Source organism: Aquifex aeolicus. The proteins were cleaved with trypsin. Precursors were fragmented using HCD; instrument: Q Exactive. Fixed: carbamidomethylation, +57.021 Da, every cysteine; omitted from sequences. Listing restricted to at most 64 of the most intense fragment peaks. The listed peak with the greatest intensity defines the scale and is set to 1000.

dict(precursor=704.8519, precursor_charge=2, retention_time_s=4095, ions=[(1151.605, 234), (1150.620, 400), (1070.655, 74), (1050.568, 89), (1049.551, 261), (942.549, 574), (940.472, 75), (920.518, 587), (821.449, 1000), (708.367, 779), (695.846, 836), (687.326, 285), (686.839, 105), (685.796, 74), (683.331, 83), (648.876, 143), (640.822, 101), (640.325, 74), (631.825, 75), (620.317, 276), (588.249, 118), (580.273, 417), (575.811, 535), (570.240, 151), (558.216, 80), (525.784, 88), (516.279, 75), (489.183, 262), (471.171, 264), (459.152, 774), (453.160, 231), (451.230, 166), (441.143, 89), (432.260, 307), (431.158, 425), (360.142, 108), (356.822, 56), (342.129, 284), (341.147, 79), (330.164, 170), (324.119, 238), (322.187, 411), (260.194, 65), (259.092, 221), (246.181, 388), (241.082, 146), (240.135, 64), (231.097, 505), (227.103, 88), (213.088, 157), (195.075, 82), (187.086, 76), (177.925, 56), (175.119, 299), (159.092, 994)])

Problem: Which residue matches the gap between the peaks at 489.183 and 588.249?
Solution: Between the peaks lies a gap of 99.066, matching valine (V), for which the residue mass is 99.068.

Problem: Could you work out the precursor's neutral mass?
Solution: 1407.689 Da, where the mass equals 2 times (m/z − 1.00728).

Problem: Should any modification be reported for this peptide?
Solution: No, none.

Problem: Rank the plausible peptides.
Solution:
1) EETEVLKEEFR - almost certain, 99%

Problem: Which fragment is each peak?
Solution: 175.12 [y1]; 231.10 [a2]; 241.08 [b2-H2O]; 259.09 [b2]; 322.19 [y2]; 330.16 [int. TEV]; 342.13 [b3-H2O]; 360.14 [b3]; 451.23 [y3]; 471.17 [b4-H2O]; 489.18 [b4]; 516.28 [y8-H2O++]; 570.24 [b5-H2O]; 575.81 [y9++]; 580.27 [y4]; 588.25 [b5]; 631.83 [y10-NH3++]; 640.33 [y10++]; 640.82 [y10++ M+1]; 683.33 [b6-H2O]; 695.85 [precursor-H2O++]; 708.37 [y5]; 821.45 [y6]; 920.52 [y7]; 940.47 [b8-H2O]; 1049.55 [y8]; 1150.62 [y9]

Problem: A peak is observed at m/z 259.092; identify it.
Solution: You are looking at b2 at m/z 259.092, which corresponds to the first 2 residues (EE), charge 1+.

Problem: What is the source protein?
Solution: Uncharacterized protein aq_1259 (aq_1259, O67300), residues 47 to 57.